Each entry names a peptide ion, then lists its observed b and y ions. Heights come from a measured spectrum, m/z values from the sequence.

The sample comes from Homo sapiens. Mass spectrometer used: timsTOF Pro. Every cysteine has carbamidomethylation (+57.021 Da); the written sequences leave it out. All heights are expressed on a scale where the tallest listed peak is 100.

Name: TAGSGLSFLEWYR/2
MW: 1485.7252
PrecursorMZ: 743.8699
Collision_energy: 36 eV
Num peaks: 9
374.167 53 b5
524.262 100 y3
653.304 40 y4
766.388 74 y5
913.457 14 y6
1000.489 52 y7
1170.594 7 y9
1257.626 38 y10
1314.648 44 y11

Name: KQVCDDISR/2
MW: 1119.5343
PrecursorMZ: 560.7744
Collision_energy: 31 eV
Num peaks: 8
375.235 66 y3
490.262 34 y4
605.289 5 y5
631.287 65 b5
765.320 100 y6
859.398 65 b7
864.388 41 y7
992.447 37 y8

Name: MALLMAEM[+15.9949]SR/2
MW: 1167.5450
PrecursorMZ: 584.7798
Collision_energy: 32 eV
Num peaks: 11
203.085 55 b2
262.151 46 y2
316.169 61 b3
409.186 80 y3
538.229 43 y4
560.294 54 b5
609.266 62 y5
740.307 100 y6
853.391 69 y7
966.475 39 y8
1037.512 44 y9

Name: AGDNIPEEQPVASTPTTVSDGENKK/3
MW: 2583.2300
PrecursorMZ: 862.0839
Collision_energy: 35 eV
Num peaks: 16
244.093 36 b3
358.136 29 b4
471.220 46 b5
588.299 54 y11++
638.823 56 y12++
717.857 39 y14++
777.374 22 y7
815.918 37 y16++
826.358 32 b8
879.947 43 y17++
944.468 44 y18++
954.416 28 b9
1057.516 100 y20++
1175.590 22 y11
1363.670 16 y13
1434.707 24 y14

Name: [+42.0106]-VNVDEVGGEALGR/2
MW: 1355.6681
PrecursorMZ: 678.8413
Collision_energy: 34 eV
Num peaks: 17
232.140 58 y2
256.129 84 b2
355.198 100 b3
416.262 53 y4
470.225 39 b4
545.304 40 y5
599.267 65 b5
602.326 48 y6
659.347 100 y7
698.336 35 b6
755.357 38 b7
758.416 97 y8
887.458 53 y9
1002.485 86 y10
1012.458 51 b10
1101.553 33 y11
1215.596 47 y12

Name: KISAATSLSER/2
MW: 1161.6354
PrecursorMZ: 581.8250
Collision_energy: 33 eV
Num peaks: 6
591.310 100 y5
692.357 92 y6
763.394 93 y7
772.456 79 b8
921.464 36 y9
1034.548 12 y10

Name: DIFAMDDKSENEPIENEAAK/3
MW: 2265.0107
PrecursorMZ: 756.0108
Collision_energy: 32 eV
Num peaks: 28
229.118 32 b2
376.187 40 b3
387.703 41 y7++
436.230 69 y8++
447.224 28 b4
500.751 37 y9++
532.273 28 y5
557.772 36 y10++
578.264 24 b5
661.315 29 y6
698.290 38 b12++
729.857 24 y13++
774.399 13 y7
787.371 61 y14++
808.318 16 b7
844.884 53 y15++
871.452 85 y8
910.404 88 y16++
936.413 13 b8
945.923 50 y17++
1000.495 31 y9
1019.457 100 y18++
1023.445 20 b9
1114.537 11 y10
1152.488 17 b10
1266.531 19 b11
1330.612 15 y12
1395.573 31 b12

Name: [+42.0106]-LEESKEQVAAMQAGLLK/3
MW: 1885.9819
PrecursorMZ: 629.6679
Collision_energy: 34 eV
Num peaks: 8
501.219 36 b4
629.398 31 y6
629.845 97 y12++
729.351 36 b13++
760.439 62 y7
831.476 36 y8
902.513 33 y9
1001.581 100 y10